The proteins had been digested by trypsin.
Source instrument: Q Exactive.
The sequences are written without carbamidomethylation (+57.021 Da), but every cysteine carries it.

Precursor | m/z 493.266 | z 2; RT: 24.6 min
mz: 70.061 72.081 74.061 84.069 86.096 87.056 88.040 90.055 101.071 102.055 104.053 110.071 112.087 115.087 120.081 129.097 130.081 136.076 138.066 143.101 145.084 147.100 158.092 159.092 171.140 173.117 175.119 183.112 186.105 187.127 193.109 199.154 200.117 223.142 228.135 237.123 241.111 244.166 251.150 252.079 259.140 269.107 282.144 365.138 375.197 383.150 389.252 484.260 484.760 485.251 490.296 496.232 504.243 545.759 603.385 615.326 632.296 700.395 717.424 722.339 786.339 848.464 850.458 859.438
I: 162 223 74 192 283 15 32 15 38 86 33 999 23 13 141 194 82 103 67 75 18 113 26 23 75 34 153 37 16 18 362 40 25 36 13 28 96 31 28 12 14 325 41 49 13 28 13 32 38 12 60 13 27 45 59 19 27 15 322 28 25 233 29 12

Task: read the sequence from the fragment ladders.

Precursor: m/z 493.266; charge: 2+; neutral mass: 984.517 Da.

y series, read from the C-terminus, starting from water plus a proton (19.018):
y1 175.119: +156.101 = R
y3 389.252: +214.133 = possibly L/I + T (order not shown)
y4 490.296: +101.044 = T
y5 603.385: +113.089 = L/I
y6 717.424: +114.039 = N
y7 848.464: +131.040 = M
From the last y ion up to MH+: 137.06 = H

b series, reading in from the N-terminus, initial value a proton (1.007):
b2 269.107: +268.100 = possibly H + M (order not shown)
b3 383.150: +114.043 = N
b4 496.232: +113.082 = L/I

Partial sequence: HMNLT<214.133>R. L stands for leucine or isoleucine, which have the same mass.

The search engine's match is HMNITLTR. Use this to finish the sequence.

214.133: LT, 214.132 by calculation
Whole peptide: calculated 984.517 Da, measured 984.517.

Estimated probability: 99%
Labelled peaks: {"175.119": "y_1+", "389.252": "y_3+", "490.296": "y_4+", "603.385": "y_5+", "717.424": "y_6+", "848.464": "y_7+", "269.107": "b_2+", "383.150": "b_3+", "496.232": "b_4+", "158.092": "y_1-NH3+", "259.140": "y_2-NH3+", "700.395": "y_6-NH3+", "365.138": "b_3-H2O+", "241.111": "a_2+", "484.260": "parent-H2O++", "484.760": "parent-NH3++", "228.135": "int. NI", "74.061": "Imm-T", "86.096": "Imm-L/I", "87.056": "Imm-N", "104.053": "Imm-M", "110.071": "Imm-H", "112.087": "Imm-R-NH3"}